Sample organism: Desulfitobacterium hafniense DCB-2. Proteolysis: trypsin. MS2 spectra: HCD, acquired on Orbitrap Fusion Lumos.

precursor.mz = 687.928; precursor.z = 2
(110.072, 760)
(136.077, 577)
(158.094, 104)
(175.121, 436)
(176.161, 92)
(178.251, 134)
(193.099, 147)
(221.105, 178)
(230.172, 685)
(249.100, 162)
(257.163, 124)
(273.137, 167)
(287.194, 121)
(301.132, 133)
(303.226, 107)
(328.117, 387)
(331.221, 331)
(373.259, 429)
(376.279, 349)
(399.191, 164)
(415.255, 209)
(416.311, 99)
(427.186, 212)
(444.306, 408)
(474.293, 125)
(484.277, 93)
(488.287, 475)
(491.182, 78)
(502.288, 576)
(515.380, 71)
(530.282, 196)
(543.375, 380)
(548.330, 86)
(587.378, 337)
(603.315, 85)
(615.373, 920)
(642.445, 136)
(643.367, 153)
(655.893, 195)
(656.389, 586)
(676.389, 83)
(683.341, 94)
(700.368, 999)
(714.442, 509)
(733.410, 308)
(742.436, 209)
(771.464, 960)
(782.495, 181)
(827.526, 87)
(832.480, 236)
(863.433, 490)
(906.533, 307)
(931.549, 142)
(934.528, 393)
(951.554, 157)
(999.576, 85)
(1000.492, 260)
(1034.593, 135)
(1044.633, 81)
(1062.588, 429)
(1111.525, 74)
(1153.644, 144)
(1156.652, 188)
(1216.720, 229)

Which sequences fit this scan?
(+229.16)-TLVVGGAGDK(+229.16)
Reliability: secure, 99%

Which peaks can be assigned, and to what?
m/z 230.172: whole tag
m/z 303.226: a1
m/z 331.221: b1
m/z 376.279: y1
m/z 416.311: a2
m/z 444.306: b2
m/z 515.380: a3
m/z 543.375: b3
m/z 548.330: y3
m/z 642.445: b4
m/z 676.389: y5
m/z 733.410: y6
m/z 827.526: b7
m/z 832.480: y7
m/z 931.549: y8
m/z 999.576: b9
m/z 1044.633: y9
Probably mixed in: (+229.16)-GQSLVGYQHYPDDVVR, 3+, precursor 688.03. Ions: y1 175.121, y3 373.259, b2 415.255, y4 488.287, b3 502.288, y5 603.315, b4 615.373, y6 700.368, b5 714.442, b6 771.464, y7 863.433, b7 934.528, y8 1000.492, b8 1062.588